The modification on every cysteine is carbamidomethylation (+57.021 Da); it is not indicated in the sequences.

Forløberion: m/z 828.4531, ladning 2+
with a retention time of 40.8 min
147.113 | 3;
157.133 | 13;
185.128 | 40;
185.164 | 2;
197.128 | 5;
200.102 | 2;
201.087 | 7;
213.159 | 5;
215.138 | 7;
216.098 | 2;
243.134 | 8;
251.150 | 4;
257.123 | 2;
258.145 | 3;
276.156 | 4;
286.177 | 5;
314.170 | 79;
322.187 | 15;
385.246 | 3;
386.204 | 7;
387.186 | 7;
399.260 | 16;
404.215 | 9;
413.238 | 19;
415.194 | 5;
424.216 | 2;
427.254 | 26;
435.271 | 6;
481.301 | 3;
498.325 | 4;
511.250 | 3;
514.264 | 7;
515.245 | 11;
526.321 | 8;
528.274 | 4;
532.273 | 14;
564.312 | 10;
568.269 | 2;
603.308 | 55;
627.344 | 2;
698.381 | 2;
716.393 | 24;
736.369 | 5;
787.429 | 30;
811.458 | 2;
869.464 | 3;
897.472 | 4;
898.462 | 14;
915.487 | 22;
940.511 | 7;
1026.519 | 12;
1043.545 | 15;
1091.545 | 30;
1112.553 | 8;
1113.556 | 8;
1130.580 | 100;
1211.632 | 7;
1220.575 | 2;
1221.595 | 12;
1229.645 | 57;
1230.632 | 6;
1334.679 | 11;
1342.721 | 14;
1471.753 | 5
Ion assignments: 1130.580 y10, 314.170 b3, 1229.645 y11, 603.308 y5, 185.128 b2, 787.429 y7, 427.254 b4, 716.393 y6, 915.487 y8, 413.238 internal-AEIV, 399.260 a4, 1043.545 y9, 898.462 y8-NH3, 532.273 y4, 1342.721 y12, 157.133 a2, 1026.519 y9-NH3, 515.245 y4-NH3, 404.215 y3, 1113.556 y10-NH3, 243.134 internal-EI, 526.321 b5, 514.264 y4-H2O, 387.186 y3-NH3, 386.204 y3-H2O, 215.138 internal-EI-CO, 940.511 b9, 1211.632 y11-H2O, 201.087 internal-AE, 213.159 internal-IV, 286.177 a3, 415.194 internal-SQQA, 498.325 a5, 897.472 y8-H2O, 276.156 y2, 869.464 b8, 147.113 y1, 258.145 y2-H2O, 185.164 internal-IV-CO, 200.102 internal-QA, 698.381 y6-H2O, 216.098 internal-SQ, 257.123 internal-QQ
Ranked matches:
1. LAEIVSQQAIAQQEK (0.99)
PTMs: none
Formula: C71H122N20O25
Theoretical neutral mass: 1654.8890 Da
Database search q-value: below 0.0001
Protein's organism: Sordaria macrospora
Observed mass: 1654.892 Da
Order not fixed by the main ion series: L1-A2

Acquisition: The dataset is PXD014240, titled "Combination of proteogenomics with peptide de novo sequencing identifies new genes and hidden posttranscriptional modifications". organism=Sordaria macrospora. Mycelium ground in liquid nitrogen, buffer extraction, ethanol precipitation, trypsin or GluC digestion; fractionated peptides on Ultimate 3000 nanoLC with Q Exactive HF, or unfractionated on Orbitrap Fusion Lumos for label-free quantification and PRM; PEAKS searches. Sample conditions: strain: R19027 (wild type); genotype: wild type; genome: PRJNA391581; material: mycelium; time: 7 days; medium: BMM liquid medium; method: trypsin digestion, pH 8. Digestion of the proteins employed trypsin.